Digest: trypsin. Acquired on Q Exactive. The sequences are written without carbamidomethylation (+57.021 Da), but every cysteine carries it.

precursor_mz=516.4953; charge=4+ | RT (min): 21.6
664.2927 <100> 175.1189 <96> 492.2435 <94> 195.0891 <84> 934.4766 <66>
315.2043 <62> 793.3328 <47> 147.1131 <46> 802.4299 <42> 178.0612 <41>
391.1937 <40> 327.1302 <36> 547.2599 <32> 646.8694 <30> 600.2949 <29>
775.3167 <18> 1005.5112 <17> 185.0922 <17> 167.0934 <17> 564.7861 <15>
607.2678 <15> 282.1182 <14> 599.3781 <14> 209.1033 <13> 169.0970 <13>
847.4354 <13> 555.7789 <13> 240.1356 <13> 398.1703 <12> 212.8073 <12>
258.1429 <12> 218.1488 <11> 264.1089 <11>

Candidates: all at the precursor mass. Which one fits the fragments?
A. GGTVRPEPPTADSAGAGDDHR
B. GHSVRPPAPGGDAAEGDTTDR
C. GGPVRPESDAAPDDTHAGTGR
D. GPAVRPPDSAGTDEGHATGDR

Option B.

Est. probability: 99%
Ions assigned: 167.09 -> a2 | 169.10 -> PA internal | 175.12 -> y1 | 195.09 -> b2 | 264.11 -> b3-H2O | 282.12 -> b3 | 327.13 -> PGGD internal | 391.19 -> y3 | 398.17 -> PGGDA internal | 492.24 -> y4 | 555.78 -> b12-H2O++ | 564.79 -> b12++ | 600.29 -> b13++ | 607.27 -> y5 | 664.29 -> y6 | 775.32 -> y7-H2O | 793.33 -> y7 | 802.43 -> b8